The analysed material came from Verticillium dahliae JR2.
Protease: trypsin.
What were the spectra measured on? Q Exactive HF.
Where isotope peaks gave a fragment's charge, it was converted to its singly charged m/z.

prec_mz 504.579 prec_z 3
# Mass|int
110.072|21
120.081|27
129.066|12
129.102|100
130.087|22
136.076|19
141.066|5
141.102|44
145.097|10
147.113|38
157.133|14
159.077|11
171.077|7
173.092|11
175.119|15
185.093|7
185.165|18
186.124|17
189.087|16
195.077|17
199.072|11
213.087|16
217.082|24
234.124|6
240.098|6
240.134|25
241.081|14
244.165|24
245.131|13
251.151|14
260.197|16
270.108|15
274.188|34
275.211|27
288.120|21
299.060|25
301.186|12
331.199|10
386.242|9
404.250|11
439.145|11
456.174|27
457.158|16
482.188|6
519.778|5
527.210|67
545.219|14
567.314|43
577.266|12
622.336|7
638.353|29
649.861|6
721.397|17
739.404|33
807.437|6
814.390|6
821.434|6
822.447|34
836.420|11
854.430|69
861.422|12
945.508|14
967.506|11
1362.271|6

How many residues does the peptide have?
13 residues.

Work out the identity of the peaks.
129.10 y1-H2O, 130.09 y1-NH3, 136.08 Imm-Y, 147.11 y1, 240.10 b2-H2O, 241.08 b2-NH3, 270.11 internal-TDA-H2O, 275.21 y2, 288.12 internal-TDA, 386.24 y3-H2O, 404.25 y3, 456.17 b4-H2O, 457.16 b4-NH3, 519.78 y9++, 527.21 b5-H2O, 545.22 b5, 567.31 y4, 638.35 y5, 721.40 y6-H2O, 739.40 y6, 836.42 y7-H2O, 854.43 y7, 967.51 y8

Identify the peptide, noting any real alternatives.
QETDAIDTAYEKK, 99%

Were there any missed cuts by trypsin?
1 found, after K12.

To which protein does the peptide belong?
Vacuolar ATP synthase subunit E (BJF96_g3762, A0A2J8EQU3), residues 51 to 63.

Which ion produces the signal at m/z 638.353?
That peak, m/z 638.353, is y5: the last 5 residues (AYEKK), charge 1+.

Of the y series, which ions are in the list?
y1, y2, y3, y4, y5, y6, y7, y8 and y9.